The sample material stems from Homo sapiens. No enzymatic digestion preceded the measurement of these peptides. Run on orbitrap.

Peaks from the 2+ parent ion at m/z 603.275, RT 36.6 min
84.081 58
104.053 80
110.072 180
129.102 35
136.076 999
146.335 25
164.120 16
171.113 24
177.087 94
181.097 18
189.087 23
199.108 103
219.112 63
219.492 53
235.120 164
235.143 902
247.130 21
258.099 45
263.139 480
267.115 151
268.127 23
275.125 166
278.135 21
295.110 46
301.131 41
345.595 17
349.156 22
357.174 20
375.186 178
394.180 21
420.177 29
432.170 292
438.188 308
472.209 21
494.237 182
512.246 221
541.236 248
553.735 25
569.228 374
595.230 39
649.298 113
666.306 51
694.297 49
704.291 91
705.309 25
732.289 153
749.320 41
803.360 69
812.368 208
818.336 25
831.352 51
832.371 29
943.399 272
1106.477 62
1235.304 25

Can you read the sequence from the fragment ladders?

Precursor m/z = 603.275, charge = 2+, neutral mass = 1204.535 Da.

From a start of water plus a proton (19.018), the y ions read from the C-terminal end:
y2 177.087: +158.069 = a gap (could be A + S, or G + T, in either order)
y3 278.135: +101.048 = T
y4 375.186: +97.051 = P
y5 512.246: +137.060 = H
y6 649.298: +137.052 = H
y7 812.368: +163.070 = Y
y8 943.399: +131.031 = M
y9 1106.477: +163.078 = Y
Gap from the last y ion to MH+: 99.07 = V

The b series is read from the N-terminus and starts from a proton (1.007):
b2 263.139: +262.132 = a gap (could be V + Y, in either order)
b3 394.180: +131.041 = M
b5 694.297: +300.117 = a gap (could be H + Y, or N + W, in either order)
b6 831.352: +137.055 = H

Result: VYMYHHPT[gap 158.069], incomplete where a mass is shown.

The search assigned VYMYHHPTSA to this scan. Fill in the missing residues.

158.069: SA, 158.069 by calculation
Total: 1204.534 Da calculated, 1204.535 Da from the precursor.

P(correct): 99%
Matched peaks: 104.053 -> Imm-M, 110.072 -> Imm-H, 136.076 -> Imm-Y, 171.113 -> int(PT-CO), 177.087 -> y2, 181.097 -> int(PT-H2O), 189.087 -> int(TS), 199.108 -> int(PT), 235.120 -> int(HP), 235.143 -> a2, 247.130 -> int(HH-CO), 263.139 -> b2, 267.115 -> int(YM-CO), 275.125 -> int(HH), 278.135 -> y3, 295.110 -> int(YM), 301.131 -> int(YH), 357.174 -> y4-H2O, 375.186 -> y4, 394.180 -> b3, 432.170 -> int(MYH), 438.188 -> int(YHH), 472.209 -> y8^2+, 494.237 -> y5-H2O, 512.246 -> y5, 553.735 -> y9^2+, 569.228 -> int(MYHH), 595.230 -> int(YMYH), 649.298 -> y6, 666.306 -> a5, 694.297 -> b5, 803.360 -> a6, 812.368 -> y7, 831.352 -> b6, 943.399 -> y8, 1106.477 -> y9